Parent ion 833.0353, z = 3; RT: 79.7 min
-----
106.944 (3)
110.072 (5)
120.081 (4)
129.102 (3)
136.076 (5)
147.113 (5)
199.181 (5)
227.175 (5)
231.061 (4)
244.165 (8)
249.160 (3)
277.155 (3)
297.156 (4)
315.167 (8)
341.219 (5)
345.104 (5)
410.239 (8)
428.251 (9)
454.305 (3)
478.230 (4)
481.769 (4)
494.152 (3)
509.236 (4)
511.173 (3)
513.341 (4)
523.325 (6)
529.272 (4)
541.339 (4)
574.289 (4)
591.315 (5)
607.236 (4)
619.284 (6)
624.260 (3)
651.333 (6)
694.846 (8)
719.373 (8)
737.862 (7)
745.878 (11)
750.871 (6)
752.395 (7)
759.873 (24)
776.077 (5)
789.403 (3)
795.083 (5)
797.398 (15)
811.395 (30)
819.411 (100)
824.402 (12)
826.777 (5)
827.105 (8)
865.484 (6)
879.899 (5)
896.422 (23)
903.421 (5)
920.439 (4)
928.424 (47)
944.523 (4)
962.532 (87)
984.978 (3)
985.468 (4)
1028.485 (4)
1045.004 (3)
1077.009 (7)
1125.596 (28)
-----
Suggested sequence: DDNPSLPPFERPEAEAM[Oxidation]CTSFK (0.90)
Elemental formula: C107H161N27O38S2 | Calculated monoisotopic mass: 2496.0937 Da | Error: -3.9 ppm | Bonds covered: 6 of 21 | Measured neutral mass: 2496.084 Da | Residues whose order the peaks leave open: S5-L6, P8-F21
Fragment ions: {"y1": 147.113, "y15++": 879.899, "y16++": 928.424, "y18++": 1028.485, "y19++": 1077.009, "b2": 231.061, "b3": 345.104, "y1-H2O": 129.102, "y2-NH3": 277.155, "y16-CH4SO++": 896.422, "y19-CH4SO++": 1045.004, "b5-H2O": 511.173, "b6-H2O": 624.260, "immonium F": 120.081}
Further peaks fit a co-eluting peptide: LINSLYPPGQEPIPK [z=2] - b2 227.175, y2 244.165, b3 341.219, b4 428.251, y4 454.305, b5 541.339, y8 865.484, y9 962.532, y10 1125.596

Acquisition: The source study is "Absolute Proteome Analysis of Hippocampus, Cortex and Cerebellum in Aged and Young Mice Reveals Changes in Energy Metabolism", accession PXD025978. Species sampled: Mus musculus. The sample: strain: C57BL/10J; extract: SDS lysate, MED FASP LysC and trypsin digest. The sample was digested using trypsin. Data were collected with HCD fragmentation on Q Exactive HF.